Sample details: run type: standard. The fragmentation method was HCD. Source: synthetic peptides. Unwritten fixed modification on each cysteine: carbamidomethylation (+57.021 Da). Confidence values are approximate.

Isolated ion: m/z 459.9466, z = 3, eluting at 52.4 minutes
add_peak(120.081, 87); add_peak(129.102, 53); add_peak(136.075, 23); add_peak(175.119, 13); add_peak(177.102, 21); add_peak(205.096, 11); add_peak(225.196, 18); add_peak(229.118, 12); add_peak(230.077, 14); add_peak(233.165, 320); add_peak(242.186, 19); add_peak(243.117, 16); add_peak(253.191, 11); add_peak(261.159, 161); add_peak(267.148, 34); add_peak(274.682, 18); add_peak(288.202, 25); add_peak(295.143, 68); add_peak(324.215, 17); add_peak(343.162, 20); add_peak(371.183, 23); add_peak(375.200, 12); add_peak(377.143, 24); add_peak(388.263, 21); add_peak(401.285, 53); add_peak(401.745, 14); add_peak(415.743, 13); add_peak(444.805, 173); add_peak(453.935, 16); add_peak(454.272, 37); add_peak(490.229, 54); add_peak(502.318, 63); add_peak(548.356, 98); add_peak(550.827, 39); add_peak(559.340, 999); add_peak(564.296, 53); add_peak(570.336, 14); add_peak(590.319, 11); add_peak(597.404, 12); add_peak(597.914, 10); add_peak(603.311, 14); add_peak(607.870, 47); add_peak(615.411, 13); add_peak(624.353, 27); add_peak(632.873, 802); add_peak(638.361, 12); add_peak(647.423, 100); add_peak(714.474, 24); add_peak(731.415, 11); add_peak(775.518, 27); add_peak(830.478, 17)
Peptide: LFNDLKVFLLR
Estimated confidence: 99%
Mods: none
Calculated mass: 1376.8180 Da
Precursor mass error: -0.0 ppm
Explained intensity: 86%
Bond coverage: 10 of 10
Neutral mass: 1376.818 Da
Order not fixed by the main ion series: none
Labelled peaks: {"120.081": "immonium F", "175.119": "y1", "229.118": "int(DL)", "230.077": "int(ND)", "233.165": "a2", "242.186": "int(LK)", "261.159": "b2", "274.682": "y4 2+", "288.202": "y2", "324.215": "y5 2+", "343.162": "int(NDL)", "375.200": "b3", "377.143": "int(FND)", "388.263": "y6 2+", "401.285": "y3", "415.743": "b7 2+", "444.805": "y7 2+", "454.272": "precursor-NH3 3+", "490.229": "b4", "502.318": "y8 2+", "548.356": "y4", "550.827": "y9-NH3 2+", "559.340": "y9 2+", "603.311": "b5", "632.873": "y10 2+", "647.423": "y5", "731.415": "b6", "775.518": "y6", "830.478": "b7"}